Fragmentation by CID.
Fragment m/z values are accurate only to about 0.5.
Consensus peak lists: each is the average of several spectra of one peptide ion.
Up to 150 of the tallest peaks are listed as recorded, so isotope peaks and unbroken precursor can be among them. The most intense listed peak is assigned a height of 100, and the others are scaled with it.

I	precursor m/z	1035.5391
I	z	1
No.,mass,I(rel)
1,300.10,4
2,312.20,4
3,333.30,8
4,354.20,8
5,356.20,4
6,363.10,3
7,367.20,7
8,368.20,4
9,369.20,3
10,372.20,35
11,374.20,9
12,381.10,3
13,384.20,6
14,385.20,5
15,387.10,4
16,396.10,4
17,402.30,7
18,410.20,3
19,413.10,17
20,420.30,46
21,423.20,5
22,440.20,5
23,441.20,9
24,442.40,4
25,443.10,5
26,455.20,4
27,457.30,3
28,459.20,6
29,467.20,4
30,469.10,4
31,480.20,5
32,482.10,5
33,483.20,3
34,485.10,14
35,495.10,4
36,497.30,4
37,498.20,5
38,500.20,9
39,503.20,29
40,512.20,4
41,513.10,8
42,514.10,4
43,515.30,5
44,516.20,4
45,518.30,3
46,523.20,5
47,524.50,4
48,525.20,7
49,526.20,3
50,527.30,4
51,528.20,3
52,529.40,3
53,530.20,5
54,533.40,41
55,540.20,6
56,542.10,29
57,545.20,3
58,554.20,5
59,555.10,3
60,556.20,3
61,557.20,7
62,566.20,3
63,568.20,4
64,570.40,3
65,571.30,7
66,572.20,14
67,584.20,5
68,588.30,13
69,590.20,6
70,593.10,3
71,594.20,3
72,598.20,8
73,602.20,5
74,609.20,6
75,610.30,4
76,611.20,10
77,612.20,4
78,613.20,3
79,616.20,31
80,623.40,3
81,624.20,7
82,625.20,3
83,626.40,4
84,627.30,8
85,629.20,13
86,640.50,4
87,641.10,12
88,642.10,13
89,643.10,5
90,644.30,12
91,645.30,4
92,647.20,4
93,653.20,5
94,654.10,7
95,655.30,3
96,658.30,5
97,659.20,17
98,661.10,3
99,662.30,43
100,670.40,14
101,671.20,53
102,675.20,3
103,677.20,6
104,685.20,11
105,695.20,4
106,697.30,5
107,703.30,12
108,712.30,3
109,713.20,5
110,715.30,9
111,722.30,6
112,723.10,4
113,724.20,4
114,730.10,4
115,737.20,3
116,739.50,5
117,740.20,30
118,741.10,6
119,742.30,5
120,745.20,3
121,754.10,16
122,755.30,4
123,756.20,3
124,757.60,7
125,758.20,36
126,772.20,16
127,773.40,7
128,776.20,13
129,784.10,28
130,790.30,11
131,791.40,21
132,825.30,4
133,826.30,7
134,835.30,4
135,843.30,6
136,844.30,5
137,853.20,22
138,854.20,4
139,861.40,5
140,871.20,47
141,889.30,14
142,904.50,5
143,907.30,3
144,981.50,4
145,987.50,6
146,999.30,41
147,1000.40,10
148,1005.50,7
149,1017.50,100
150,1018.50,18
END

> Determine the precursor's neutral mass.
It is 1034.532 Da, since (m/z − 1.00728) × 1 gives that value.

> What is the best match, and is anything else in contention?
MLEEISSVK
Estimated probability: 0.99
Also possible: nothing close

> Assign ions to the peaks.
y_3 at 333.30, b_3 at 374.20, y_4 at 420.30, b_4-H2O at 485.10, b_4 at 503.20, y_5 at 533.40, a_5 at 588.30, b_5-H2O at 598.20, b_5 at 616.20, y_6-H2O at 644.30, y_6-H2O 13C at 645.30, y_6 at 662.30, b_6-H2O at 685.20, b_6 at 703.30, b_7-H2O at 772.20, b_7 at 790.30, y_7 at 791.40, b_8-H2O at 871.20, b_8 at 889.30, p-H2O at 1017.50

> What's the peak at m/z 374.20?
The ion observed at m/z 374.20 is b_3. It represents the first 3 residues (MLE), charge 1+.

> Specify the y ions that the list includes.
y3, y4, y5, y6 and y7.